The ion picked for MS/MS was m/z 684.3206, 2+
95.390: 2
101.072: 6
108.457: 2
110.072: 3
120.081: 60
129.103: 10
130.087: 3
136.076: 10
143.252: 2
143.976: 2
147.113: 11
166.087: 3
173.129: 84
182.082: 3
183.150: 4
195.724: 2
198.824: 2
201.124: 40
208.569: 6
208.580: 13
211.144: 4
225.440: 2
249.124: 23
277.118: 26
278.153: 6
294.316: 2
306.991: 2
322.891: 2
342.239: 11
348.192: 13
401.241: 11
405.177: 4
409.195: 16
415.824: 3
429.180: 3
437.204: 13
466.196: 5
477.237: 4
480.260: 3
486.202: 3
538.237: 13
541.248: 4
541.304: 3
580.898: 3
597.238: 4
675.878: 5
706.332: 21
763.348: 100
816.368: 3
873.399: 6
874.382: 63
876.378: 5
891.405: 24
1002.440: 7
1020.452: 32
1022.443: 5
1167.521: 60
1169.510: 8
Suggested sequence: SIFEQGPAEMMK
Confidence in the match: 0.99
Elemental formula: C59H94N14O19S2
Calculated monoisotopic mass: 1366.6261 Da
Error: +0.4 ppm
Bonds covered: 9 of 11
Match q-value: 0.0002
Taxon: Homo sapiens
Stretches of unproven order: S1-I2, P7-A8
Ions assigned:
95.390: 2 (?)
101.072: 6 (Q immonium)
108.457: 2 (?)
110.072: 3 (?)
120.081: 60 (F immonium)
129.103: 10 (y1-H2O)
130.087: 3 (y1-NH3)
136.076: 10 (?)
143.252: 2 (?)
143.976: 2 (?)
147.113: 11 (y1)
166.087: 3 (?)
173.129: 84 (a2)
182.082: 3 (?)
183.150: 4 (?)
195.724: 2 (?)
198.824: 2 (?)
201.124: 40 (b2)
208.569: 6 (?)
208.580: 13 (?)
211.144: 4 (?)
225.440: 2 (?)
249.124: 23 (internal FE-CO)
277.118: 26 (internal FE)
278.153: 6 (y2)
294.316: 2 (?)
306.991: 2 (?)
322.891: 2 (?)
342.239: 11 (?)
348.192: 13 (b3)
401.241: 11 (?)
405.177: 4 (internal FEQ)
409.195: 16 (y3)
415.824: 3 (?)
429.180: 3 (internal PAEM)
437.204: 13 (y8-H2O++)
466.196: 5 (?)
477.237: 4 (b4)
480.260: 3 (?)
486.202: 3 (?)
538.237: 13 (y4)
541.248: 4 (?)
541.304: 3 (?)
580.898: 3 (?)
597.238: 4 (?)
675.878: 5 (?)
706.332: 21 (y6)
763.348: 100 (y7)
816.368: 3 (?)
873.399: 6 (y8-H2O)
874.382: 63 (y8-NH3)
876.378: 5 (?)
891.405: 24 (y8)
1002.440: 7 (y9-H2O)
1020.452: 32 (y9)
1022.443: 5 (?)
1167.521: 60 (y10)
1169.510: 8 (?)

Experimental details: Derived from Homo sapiens. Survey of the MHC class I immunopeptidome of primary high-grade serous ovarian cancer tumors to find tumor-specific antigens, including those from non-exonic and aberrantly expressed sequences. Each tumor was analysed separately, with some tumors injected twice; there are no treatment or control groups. Sample conditions: material: ovarian tumor tissue; clinical group: high-grade serous ovarian carcinoma; extract: MHC class I immunoprecipitated peptides (W6/32). Protease: none. The mass spectrometer used for acquisition was Q Exactive HF.